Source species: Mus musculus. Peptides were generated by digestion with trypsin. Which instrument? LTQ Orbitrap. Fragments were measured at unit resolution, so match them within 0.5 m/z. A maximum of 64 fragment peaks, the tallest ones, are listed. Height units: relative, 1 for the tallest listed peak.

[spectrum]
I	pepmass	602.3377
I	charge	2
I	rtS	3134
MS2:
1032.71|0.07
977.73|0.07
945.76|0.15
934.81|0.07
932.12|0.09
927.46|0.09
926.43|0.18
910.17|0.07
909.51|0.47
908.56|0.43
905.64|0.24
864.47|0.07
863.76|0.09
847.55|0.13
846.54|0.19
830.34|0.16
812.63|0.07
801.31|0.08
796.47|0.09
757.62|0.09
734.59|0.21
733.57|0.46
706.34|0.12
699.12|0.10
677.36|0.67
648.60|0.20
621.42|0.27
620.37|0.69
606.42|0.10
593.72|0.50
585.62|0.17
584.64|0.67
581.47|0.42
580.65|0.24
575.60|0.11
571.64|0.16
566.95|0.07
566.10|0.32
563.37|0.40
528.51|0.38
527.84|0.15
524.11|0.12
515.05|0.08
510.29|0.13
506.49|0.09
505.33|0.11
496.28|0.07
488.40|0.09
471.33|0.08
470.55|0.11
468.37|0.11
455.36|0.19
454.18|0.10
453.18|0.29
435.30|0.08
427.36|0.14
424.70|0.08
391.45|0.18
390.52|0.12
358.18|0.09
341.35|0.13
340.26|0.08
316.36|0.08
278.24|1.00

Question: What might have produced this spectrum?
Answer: EEVLLDNIPR[Label:13C(6)], 99%

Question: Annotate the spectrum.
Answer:
  278.24 y(2)
  620.37 y(5)
  593.72 precursor-H2O²⁺
  909.51 b(8)-NH3
  733.57 y(6)
  908.56 b(8)-H2O
  453.18 b(4)-H2O
  621.42 y(5)+i
  734.59 y(6)+i
  846.54 y(7)
  926.43 b(8)
  391.45 y(3)
  945.76 y(8)
  847.55 y(7)+i
  505.33 y(4)
  454.18 b(4)-H2O+i
  796.47 b(7)-NH3
  927.46 b(8)+i
  358.18 b(3)
  488.40 y(4)-NH3
  340.26 b(3)-H2O

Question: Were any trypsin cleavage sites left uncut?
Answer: No missed cleavages.

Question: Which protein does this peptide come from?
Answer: WASH complex subunit 5 (Washc5, Q8C2E7), residues 352 to 361.

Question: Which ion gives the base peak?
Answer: The annotation at m/z 278.24 is y(2), which stands for the last 2 residues (PR), charge 1+.